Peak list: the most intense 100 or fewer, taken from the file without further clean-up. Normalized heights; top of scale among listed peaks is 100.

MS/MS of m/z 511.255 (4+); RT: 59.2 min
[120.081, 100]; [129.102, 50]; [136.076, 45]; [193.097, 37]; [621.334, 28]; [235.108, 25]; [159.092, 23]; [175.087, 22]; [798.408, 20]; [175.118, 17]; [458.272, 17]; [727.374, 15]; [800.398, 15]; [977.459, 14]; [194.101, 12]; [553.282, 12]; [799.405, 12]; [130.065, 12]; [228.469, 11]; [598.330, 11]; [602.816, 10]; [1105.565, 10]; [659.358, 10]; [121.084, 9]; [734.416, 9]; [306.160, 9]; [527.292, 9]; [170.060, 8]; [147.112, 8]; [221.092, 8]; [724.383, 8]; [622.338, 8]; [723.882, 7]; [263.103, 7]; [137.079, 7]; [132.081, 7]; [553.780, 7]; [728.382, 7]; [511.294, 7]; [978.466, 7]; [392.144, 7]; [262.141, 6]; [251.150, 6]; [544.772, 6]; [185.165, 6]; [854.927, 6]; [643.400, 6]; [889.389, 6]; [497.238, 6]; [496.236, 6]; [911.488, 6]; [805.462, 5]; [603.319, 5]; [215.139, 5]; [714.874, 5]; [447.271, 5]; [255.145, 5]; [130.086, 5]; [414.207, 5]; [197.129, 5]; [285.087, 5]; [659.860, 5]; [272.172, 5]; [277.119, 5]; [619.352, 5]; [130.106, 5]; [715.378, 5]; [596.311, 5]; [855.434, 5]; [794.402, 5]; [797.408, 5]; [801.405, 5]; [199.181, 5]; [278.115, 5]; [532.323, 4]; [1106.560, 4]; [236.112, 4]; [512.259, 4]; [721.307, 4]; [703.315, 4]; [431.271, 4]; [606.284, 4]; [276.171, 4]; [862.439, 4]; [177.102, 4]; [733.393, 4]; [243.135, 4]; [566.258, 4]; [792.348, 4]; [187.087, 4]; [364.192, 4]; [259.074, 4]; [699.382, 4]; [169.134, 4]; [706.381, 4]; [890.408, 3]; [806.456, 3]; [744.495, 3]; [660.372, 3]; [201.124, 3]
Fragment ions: y1 175.118, y3 431.271, y4 532.323, y5 619.352, y6 733.393, y7 862.439, y8 977.459, y9 1105.565, y9^2 553.282, y10^2 602.816, y11^2 659.358, y12^2 723.882, y13^2 797.408, y14^2 854.927, y9-17^2 544.772, y12-18^2 714.874, a2 306.160, internal DFE 392.144, Imm-F 120.081, Imm-W 159.092, Imm-F 13C 121.084, y9^2 13C 553.780, y10^2 13C 603.319, y11^2 13C 659.860, y12-18^2 13C 715.378, y12^2 13C 724.383, y14^2 13C 855.434, y8 13C 978.466, y9 13C 1106.560
Possible sequences:
1. FWDFELVKDENSTQKR: 0.99
Calculated mass: 2040.9905 Da; Taxon: Homo sapiens; Measured neutral mass: 2040.991 Da

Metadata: The biological source of the sample is Homo sapiens. The protein sample was treated with trypsin for digestion. Which instrument and fragmentation? Orbitrap Exploris 480 and HCD.